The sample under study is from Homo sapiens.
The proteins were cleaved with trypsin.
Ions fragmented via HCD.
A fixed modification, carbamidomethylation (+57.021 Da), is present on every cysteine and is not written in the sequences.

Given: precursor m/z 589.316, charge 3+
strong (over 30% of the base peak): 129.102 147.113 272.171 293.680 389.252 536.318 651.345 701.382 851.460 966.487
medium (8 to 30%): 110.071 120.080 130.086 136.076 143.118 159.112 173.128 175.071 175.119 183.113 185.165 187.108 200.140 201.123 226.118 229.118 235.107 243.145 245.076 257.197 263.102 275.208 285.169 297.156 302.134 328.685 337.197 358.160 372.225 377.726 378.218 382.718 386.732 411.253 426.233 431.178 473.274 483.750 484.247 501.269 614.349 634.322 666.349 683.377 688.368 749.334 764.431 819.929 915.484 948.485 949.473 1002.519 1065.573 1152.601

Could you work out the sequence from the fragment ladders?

The precursor sits at m/z 589.316 with charge 3+, so the neutral mass is 1764.926 Da.

y-ion series, C-terminus onward, starting at 19.018 (water plus a proton):
y1 147.113: +128.095 = K
y2 275.208: +128.095 = K
y3 389.252: +114.044 = N
y4 536.318: +147.066 = F
y5 651.345: +115.027 = D
y6 764.431: +113.086 = L/I
y7 851.460: +87.029 = S
y8 966.487: +115.027 = D
y10 1152.601: +186.114 = a gap consistent with S + V
Last y ion to MH+: 613.33 = a gap of unknown composition

Start at 1.007 (a proton) and follow the b series from the N-terminus:
b2 257.197: +256.190 = perhaps K + K
b3 372.225: +115.028 = D
b4 501.269: +129.044 = E
b5 614.349: +113.080 = L/I
b6 701.382: +87.033 = S
b8 915.484: +214.102 = a gap consistent with D + V
b9 1002.519: +87.035 = S

Between the cleavages of b 701.382 and y 966.487, by the precursor mass: 99.07 = V

These steps get as far as (256.190 Da)DELSVDSLDFNKK, leaving the gaps open. Read L as L or I.

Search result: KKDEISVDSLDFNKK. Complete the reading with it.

The gap of 256.190 is KK, calculated 256.190.
Whole peptide: calculated 1764.926 Da, measured 1764.926.

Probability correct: 0.99
Peaks accounted for: imm F 120.080 | b2^2 129.102 | y1-NH3 130.086 | y1 147.113 | int. SV-CO 159.112 | int. IS-CO 173.128 | int. IS-H2O 183.113 | int. SV 187.108 | int. IS 201.123 | int. LD 229.118 | int. DF-CO 235.107 | int. NK 243.145 | int. DE 245.076 | b2 257.197 | int. DF 263.102 | y2 275.208 | int. SVD 302.134 | int. DEI 358.160 | b3 372.225 | y6^2 382.718 | y3 389.252 | y7^2 426.233 | int. DSLD 431.178 | a4 473.274 | y8^2 483.750 | y8^2+i 484.247 | b4 501.269 | y4 536.318 | b5 614.349 | y5-NH3 634.322 | y5 651.345 | b6-H2O 683.377 | b6 701.382 | y6 764.431 | y7 851.460 | b8 915.484 | y8-H2O 948.485 | y8-NH3 949.473 | y8 966.487 | b9 1002.519 | y10 1152.601